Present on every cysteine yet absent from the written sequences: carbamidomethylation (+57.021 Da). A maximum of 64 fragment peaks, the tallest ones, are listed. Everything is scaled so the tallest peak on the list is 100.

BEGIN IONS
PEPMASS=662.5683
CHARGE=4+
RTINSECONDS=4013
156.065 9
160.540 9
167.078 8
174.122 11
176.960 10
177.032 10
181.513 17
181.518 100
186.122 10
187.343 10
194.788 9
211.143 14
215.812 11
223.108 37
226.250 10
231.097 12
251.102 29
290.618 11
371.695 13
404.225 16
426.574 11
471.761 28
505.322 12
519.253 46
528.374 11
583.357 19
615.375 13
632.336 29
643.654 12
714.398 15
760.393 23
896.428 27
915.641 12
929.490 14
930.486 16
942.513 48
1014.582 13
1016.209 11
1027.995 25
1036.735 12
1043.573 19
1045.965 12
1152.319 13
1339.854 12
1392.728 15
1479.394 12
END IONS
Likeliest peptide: SYLTEYVDEYREPLEQLDTQR
Estimated probability: 90%
Other candidates: n/a
Modified residues: none
Molecular formula: C116H175N29O42
Calculated mass: 2646.2449 Da
Mass error: -0.3 ppm
Share of listed intensity explained: 26%
Source protein: Uncharacterized protein (CHLRE_11g467582v5, A0A2K3D7C7)
Residues the ladder does not order: S1-Y2, L3-V7, D8-E15, T19-R21
Fragment ions: 404.23 is y3, 519.25 is y4, 632.34 is y5, 760.39 is y6, 896.43 is y14^2+, 251.10 is b2, 371.70 is y6-18^2+, 223.11 is a2
Probably co-isolated: RIAELMSQLPLELDVEK, 3+, precursor 662.03. Ions: 583.36 is b5, 714.40 is b6, 929.49 is b8, 942.51 is y8

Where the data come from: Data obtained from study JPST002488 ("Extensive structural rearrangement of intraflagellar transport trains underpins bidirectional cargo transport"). Biological source: Chlamydomonas reinhardtii. Conditions of this sample: strain: CC-4422 (dhc1b-3, mt+); genotype: dhc1b-3 temperature-sensitive dynein-2 heavy chain mutant; material: cilia; treatment: 34 °C for 10 hours, in situ DSSO cross-linking; medium: Tris-acetate-phosphate (TAP); extract: DSSO cross-linked peptides, size exclusion chromatography fraction; fraction: SEC C4. The digestion used trypsin. Spectra were acquired on Orbitrap Eclipse.